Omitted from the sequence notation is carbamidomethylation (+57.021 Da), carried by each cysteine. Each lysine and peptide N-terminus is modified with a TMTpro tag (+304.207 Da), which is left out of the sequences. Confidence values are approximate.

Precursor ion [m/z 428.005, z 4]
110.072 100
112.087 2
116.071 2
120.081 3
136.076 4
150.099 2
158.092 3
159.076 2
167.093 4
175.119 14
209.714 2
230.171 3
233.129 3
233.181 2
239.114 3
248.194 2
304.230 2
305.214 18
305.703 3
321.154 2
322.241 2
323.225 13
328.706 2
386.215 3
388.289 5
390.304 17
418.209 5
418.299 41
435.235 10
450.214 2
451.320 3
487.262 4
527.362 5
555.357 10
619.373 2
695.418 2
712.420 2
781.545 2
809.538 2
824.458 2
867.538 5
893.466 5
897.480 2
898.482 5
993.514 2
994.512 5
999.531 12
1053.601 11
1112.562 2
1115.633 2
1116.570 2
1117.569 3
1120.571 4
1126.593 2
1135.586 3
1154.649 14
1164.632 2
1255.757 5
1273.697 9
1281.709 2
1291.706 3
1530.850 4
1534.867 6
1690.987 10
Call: IHTGEKPYR (prob. 85%); alternatively LHTGEKPYR (prob. 15%)
Mass alone cannot separate the I and L versions.
Monoisotopic mass: 1707.9917 Da
Intensity explained: 67%
Bonds covered: 6 of 8
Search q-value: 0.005
Neutral mass: 1707.991 Da
Stretches of unproven order: G4-E5, P7-Y8
Ion assignments (top candidate):
Imm-H 110.07
Imm-R-NH3 112.09
Imm-Y 136.08
y1-NH3 158.09
int TG 159.08
y1 175.12
int HT 239.11
cleaved tag 305.21
y2-NH3 321.15
b3^2 328.71
a1 390.30
y3-NH3 418.21
b1 418.30
y3 435.24
a2 527.36
b2 555.36
int GEK 619.37
b4-H2O 695.42
b5-H2O 824.46
y4 867.54
y6 1053.60
y7 1154.65
y8-H2O 1273.70
y8 1291.71

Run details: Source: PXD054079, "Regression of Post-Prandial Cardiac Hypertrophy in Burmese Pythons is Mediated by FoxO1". Sample source (organism): Python bivittatus. Conditions of this sample: material: heart ventricle tissue; mixed: pooled feeding timepoints (TMT multiplex). Enzymatic digestion was performed using trypsin. Instrument: Q Exactive HF-X. These are deconvoluted peaks, so an ion of higher charge, the precursor included, can appear at its 1+ m/z.